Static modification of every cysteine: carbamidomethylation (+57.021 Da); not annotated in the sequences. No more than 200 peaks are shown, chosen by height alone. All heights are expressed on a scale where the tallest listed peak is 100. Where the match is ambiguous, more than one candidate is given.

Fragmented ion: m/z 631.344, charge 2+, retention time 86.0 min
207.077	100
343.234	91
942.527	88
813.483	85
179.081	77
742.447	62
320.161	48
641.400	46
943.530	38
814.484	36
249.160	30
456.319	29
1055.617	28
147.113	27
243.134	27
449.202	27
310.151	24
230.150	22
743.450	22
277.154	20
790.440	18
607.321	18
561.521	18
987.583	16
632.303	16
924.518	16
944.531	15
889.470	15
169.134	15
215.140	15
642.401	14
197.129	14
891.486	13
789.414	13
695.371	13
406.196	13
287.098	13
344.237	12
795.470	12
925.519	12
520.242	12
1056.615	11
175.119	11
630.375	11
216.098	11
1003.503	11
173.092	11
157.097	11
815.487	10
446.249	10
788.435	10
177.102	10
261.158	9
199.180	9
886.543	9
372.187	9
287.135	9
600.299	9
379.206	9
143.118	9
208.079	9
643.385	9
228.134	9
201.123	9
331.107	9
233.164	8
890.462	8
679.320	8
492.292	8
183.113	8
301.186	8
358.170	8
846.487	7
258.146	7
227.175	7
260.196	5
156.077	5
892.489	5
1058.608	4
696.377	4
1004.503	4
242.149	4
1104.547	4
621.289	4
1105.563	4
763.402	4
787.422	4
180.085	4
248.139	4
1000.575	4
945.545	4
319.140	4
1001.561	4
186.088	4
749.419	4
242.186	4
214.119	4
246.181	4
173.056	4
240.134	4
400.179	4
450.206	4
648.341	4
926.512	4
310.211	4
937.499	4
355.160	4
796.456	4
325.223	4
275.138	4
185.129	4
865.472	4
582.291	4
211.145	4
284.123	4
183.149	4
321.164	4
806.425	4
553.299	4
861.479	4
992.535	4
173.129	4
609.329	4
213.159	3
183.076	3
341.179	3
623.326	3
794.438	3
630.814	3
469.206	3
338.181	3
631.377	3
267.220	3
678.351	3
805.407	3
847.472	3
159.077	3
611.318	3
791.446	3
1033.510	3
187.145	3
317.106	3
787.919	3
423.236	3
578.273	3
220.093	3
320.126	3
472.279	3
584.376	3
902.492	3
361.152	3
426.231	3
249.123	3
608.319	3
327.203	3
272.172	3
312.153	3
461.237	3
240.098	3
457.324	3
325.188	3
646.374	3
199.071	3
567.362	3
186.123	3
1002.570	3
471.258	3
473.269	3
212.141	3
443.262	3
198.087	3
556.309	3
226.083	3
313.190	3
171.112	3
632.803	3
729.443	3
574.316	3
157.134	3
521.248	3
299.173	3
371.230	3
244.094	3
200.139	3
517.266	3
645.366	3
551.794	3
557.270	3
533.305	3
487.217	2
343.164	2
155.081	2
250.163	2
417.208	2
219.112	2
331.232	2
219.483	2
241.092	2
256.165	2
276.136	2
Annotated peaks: y1 (147.113), y2 (246.181), y3 (343.234), y4 (456.319), y5 (584.376), y6 (641.400), y7 (742.447), y8 (813.483), y9 (942.527), y10 (1055.617), b1 (207.077), b2 (320.161), b3 (449.202), b4 (520.242), b5 (621.289), y3-H2O (325.223), y8-H2O (795.470), y8-NH3 (796.456), y9-H2O (924.518), a1 (179.081), int. AT-H2O (155.081), int. TG (159.077), int. PV-CO (169.134), int. AT (173.092), int. LP-CO (183.149), int. GQ (186.088), int. PV (197.129), int. LP (211.145), int. LE-CO (215.140), int. QL (242.149), int. LE (243.134), int. TGQ (287.135), int. GQL (299.173), int. LPV (310.211), int. ATGQ (358.170), a1 isotope (180.085), b1 isotope (208.079), b2 isotope (321.164), y3 isotope (344.237), b3 isotope (450.206), y4 isotope (457.324), b4 isotope (521.248), y6 isotope (642.401), y7 isotope (743.450), y8 isotope (814.484), y8 2nd isotope (815.487), y9-H2O isotope (925.519), y9 isotope (943.530), y9 2nd isotope (944.531), y10 isotope (1056.615)
Interpretation: (carb)-YLEATGQLPVK
Estimated confidence: 0.99
Also possible: n/a
PTMs: carbamylation on the N-terminus
Calculated mass: 1260.6714 Da
Explained intensity: 56%
Bonds covered: 10 of 10
Protein: Elongation factor G, mitochondrial (GFM1, Q96RP9)
Location: 735-745
Residues the ladder does not order: none

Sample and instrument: This one is from Homo sapiens. Conditions of this sample: strain: NB4; material: cells; medium: RPMI-1640; method: label-free nanoLC-MS/MS, Q Exactive, Top10 HCD. Protein digestion was performed with trypsin. Fragmentation used: HCD.